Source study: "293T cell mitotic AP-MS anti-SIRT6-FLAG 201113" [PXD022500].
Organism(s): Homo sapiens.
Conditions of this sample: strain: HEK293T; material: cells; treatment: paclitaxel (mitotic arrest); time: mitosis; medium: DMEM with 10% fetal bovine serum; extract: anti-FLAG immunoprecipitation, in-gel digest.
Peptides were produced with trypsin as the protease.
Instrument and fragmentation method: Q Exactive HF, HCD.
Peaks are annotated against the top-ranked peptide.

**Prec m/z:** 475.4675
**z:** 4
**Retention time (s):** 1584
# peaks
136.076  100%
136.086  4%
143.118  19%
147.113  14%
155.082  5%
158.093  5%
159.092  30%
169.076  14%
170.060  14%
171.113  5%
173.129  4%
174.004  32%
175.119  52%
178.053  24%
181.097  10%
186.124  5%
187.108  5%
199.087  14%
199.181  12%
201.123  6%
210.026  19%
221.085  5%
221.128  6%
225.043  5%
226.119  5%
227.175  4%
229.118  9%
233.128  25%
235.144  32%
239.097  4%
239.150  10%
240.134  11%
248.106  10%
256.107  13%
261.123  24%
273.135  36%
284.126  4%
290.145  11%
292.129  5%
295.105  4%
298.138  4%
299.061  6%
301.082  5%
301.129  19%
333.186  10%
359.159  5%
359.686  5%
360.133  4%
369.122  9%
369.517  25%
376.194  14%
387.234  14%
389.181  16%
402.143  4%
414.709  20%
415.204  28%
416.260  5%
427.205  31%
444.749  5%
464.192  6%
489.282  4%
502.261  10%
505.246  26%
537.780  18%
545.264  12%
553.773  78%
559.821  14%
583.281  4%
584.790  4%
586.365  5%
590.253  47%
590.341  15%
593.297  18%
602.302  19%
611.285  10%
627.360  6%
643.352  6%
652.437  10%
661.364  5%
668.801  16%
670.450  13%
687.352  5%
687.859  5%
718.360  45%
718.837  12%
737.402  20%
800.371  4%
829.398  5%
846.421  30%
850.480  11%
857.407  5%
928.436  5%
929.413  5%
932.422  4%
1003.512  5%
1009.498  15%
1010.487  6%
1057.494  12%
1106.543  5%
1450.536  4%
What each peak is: 175.12 y1 +R, 290.15 y2 +D, 427.21 y3 +H, 718.36 y5 +KY, 359.69 y5++, 846.42 y6 +Q, 505.25 y7++ +Y, 1106.54 y8 +P, 553.77 y8++, 369.52 y8+++, 611.29 y9++ +D, 668.80 y10++ +D, 301.13 b2 +NW, 464.19 b3 +Y, 158.09 y1-NH3, 829.40 y6-NH3, 414.71 y6-H2O++, 415.20 y6-NH3++, 545.26 y8-NH3++, 273.14 a2, 233.13 int. PY-CO, 261.12 int. PY, 292.13 int. YQ, 389.18 int. PYQ, 136.08 Imm-Y, 159.09 Imm-W
Shortlist:
- NWYVDDPYQKYHDR (confident)
Modified residues: none; Formula: C87H115N23O26; Calculated mass: 1897.8384 Da; Intensity explained: 48%; Source protein: Large ribosomal subunit protein bL35m (MRPL35, Q9NZE8); Location: 170-183; Neutral mass: 1897.841 Da